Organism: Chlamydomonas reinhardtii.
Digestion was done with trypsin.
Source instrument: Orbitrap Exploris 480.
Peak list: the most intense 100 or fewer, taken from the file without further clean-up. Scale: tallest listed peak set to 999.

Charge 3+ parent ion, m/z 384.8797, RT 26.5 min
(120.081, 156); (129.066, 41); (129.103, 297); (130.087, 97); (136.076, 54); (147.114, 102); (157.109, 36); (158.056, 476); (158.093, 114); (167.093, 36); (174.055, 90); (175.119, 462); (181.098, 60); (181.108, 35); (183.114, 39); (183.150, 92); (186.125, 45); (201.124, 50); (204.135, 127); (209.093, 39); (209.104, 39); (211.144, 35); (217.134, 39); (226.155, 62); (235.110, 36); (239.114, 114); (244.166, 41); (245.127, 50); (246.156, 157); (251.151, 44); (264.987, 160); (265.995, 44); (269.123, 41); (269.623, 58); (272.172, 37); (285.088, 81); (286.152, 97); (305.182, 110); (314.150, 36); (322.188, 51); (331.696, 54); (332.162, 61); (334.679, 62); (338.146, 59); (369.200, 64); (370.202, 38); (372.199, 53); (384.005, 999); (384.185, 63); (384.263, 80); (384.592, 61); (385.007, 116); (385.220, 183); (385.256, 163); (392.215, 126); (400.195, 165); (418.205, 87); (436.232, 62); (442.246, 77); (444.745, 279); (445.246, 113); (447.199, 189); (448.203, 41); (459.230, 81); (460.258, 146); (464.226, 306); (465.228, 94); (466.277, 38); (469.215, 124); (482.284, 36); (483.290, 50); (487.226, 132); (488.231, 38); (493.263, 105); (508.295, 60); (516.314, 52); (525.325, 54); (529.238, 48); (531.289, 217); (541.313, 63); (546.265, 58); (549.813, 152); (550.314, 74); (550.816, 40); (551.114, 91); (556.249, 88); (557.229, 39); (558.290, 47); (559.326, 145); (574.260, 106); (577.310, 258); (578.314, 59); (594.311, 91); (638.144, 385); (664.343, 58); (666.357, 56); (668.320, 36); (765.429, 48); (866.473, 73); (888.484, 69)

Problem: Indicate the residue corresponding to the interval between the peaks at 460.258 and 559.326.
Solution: With a residue mass of 99.068, valine (V) matches the gap of 99.068.

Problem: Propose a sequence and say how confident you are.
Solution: KPFSVTTSTGK - near certain, 99%

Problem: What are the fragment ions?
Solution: 129.103 y(1)-H2O, 120.081 Imm-F, 460.258 b(4), 559.326 b(5), 204.135 y(2), 392.215 y(4), 305.182 y(3), 493.263 y(5), 147.114 y(1), 130.087 y(1)-NH3, 594.311 y(6), 442.246 b(4)-H2O, 541.313 b(5)-H2O, 226.155 b(2), 186.125 y(2)-H2O

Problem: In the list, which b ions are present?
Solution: b2, b4 and b5.

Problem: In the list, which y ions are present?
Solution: y1, y2, y3, y4, y5 and y6.

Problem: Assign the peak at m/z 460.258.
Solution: The m/z 460.258 peak is b(4), meaning the first 4 residues (KPFS), charge 1+.

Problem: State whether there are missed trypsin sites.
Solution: Count: 0.